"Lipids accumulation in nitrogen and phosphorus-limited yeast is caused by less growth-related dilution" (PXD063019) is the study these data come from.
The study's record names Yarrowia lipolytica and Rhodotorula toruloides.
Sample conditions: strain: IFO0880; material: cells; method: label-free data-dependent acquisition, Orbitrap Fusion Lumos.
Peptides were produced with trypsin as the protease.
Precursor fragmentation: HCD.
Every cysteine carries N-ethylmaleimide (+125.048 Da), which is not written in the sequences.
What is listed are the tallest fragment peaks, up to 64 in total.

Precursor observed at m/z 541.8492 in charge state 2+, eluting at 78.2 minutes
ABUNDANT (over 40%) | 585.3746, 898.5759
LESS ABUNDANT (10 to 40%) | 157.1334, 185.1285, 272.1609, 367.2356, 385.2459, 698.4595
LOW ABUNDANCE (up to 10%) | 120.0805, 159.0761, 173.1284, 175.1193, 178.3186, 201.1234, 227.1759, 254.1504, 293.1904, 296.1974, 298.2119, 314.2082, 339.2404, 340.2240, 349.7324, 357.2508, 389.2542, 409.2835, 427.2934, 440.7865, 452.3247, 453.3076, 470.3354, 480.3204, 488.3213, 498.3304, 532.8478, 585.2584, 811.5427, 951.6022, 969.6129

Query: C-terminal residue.
Arginine, symbol R.

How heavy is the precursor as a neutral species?
1081.684 Da [(m/z − 1.00728) × 2].

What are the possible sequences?
- LASLLPVLTR [99%]

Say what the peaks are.
175.12 (y1), 389.25 (y3), 488.32 (y4), 585.37 (y5), 293.19 (y5^2), 698.46 (y6), 349.73 (y6^2), 811.54 (y7), 898.58 (y8), 969.61 (y9), 185.13 (b2), 272.16 (b3), 385.25 (b4), 498.33 (b5), 440.79 (y8-H2O^2), 951.60 (y9-H2O), 254.15 (b3-H2O), 367.24 (b4-H2O), 480.32 (b5-H2O), 157.13 (a2), 357.25 (a4), 470.34 (a5), 532.85 (p-H2O^2), 159.08 (int. AS), 173.13 (int. SL-CO), 201.12 (int. SL), 227.18 (int. LL), 296.20 (int. SLL-H2O), 314.21 (int. SLL)

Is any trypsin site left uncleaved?
Count: 0.

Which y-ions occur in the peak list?
y1, y3, y4, y5, y6, y7, y8 and y9.